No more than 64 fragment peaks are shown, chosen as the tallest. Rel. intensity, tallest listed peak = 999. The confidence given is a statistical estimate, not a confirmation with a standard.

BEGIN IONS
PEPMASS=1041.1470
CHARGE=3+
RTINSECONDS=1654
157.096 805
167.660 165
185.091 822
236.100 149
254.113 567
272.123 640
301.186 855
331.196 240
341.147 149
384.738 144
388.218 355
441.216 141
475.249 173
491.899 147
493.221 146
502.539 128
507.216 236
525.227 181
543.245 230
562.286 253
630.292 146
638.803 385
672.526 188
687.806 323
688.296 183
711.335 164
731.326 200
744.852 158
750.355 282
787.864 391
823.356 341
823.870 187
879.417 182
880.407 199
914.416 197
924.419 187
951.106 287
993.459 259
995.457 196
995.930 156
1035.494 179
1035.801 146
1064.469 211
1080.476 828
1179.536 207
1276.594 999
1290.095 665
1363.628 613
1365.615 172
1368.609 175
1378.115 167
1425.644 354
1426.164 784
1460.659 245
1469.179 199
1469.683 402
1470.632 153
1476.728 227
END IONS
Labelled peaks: 301.186 (y3) | 388.218 (y4) | 475.249 (y5) | 562.286 (y6) | 750.355 (y8) | 879.417 (y9) | 993.459 (y10) | 1080.476 (y11) | 1179.536 (y12) | 1276.594 (y13) | 638.803 (y13²⁺) | 1363.628 (y14) | 1476.728 (y15) | 995.457 (y20²⁺) | 1290.095 (y26²⁺) | 1425.644 (y29²⁺) | 1469.179 (y30²⁺) | 185.091 (b2) | 272.123 (b3) | 543.245 (b6) | 711.335 (b8) | 823.356 (b17²⁺) | 630.292 (y13-NH3²⁺) | 787.864 (y16-NH3²⁺) | 1368.609 (y28-NH3²⁺) | 1460.659 (y30-NH3²⁺) | 254.113 (b3-H2O) | 525.227 (b6-H2O) | 914.416 (b19-H2O²⁺) | 157.096 (a2) | 1469.683 (y30²⁺ 13C)
Peptide call: SPSPSSPAAVNHHSSSDISPVSNESTSSSPGK
Confidence: near certain
Molecular formula: C127H201N39O53
Theoretical neutral mass: 3120.4232 Da
Precursor error: -1.3 ppm
Share of listed intensity explained: 69%
Cleavages seen: 17 of 31
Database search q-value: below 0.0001
Protein match: Peroxisomal membrane protein PEX14 (PEX14, O75381)
Position in protein: 247-278
Precursor neutral mass: 3120.419 Da

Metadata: organism=Homo sapiens. The sample: material: retinal pigment epithelium, organelle-enriched fraction; clinical group: no AMD (Minnesota Grading System stage 1). The proteins had been digested by trypsin. Mass spectrometer used: Orbitrap Fusion Lumos.